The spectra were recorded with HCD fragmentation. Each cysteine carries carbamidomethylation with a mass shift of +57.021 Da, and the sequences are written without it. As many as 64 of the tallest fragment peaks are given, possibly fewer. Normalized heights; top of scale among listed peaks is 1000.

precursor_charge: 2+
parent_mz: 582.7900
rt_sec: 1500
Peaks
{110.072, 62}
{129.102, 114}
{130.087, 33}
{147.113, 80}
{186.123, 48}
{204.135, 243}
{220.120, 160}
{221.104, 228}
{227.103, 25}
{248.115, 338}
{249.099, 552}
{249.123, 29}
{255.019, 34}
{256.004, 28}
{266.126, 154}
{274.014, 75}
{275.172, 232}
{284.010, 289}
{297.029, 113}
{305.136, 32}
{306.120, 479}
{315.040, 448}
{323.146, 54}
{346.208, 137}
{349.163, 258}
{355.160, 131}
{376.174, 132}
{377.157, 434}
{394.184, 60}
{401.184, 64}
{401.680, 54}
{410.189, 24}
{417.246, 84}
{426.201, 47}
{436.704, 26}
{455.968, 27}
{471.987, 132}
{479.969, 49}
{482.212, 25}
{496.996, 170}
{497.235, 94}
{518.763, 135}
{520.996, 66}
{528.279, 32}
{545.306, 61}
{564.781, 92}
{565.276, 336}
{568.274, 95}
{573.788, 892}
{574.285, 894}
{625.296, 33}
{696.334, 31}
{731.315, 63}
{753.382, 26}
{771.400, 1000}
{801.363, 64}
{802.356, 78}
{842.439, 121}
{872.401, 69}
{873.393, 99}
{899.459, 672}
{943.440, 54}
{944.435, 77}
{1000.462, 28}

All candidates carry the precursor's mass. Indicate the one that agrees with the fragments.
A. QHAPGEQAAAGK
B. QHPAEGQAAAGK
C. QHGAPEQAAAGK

Answer: C (QHGAPEQAAAGK).

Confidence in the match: near certain
Fragment matches:
immonium H 110.072
y1-H2O 129.102
y1-NH3 130.087
y1 147.113
y2-H2O 186.123
y2 204.135
int(PE) 227.103
b2-H2O 248.115
b2-NH3 249.099
b2 266.126
y3 275.172
b3-H2O 305.136
b3-NH3 306.120
b3 323.146
y4 346.208
int(PEQ) 355.160
b4-H2O 376.174
b4-NH3 377.157
b4 394.184
b8-H2O²⁺ 401.184
b8-NH3²⁺ 401.680
b8²⁺ 410.189
y5 417.246
int(APEQ) 426.201
b9-H2O²⁺ 436.704
int(PEQAA) 497.235
y11²⁺ 518.763
y6-NH3 528.279
y6 545.306
int(PEQAAA) 568.274
precursor-H2O²⁺ 573.788
precursor-H2O²⁺ 13C 574.285
b7-NH3 731.315
y8 771.400
b8-H2O 801.363
b8-NH3 802.356
y9 842.439
b9-H2O 872.401
b9-NH3 873.393
y10 899.459
b10-H2O 943.440
b11-H2O 1000.462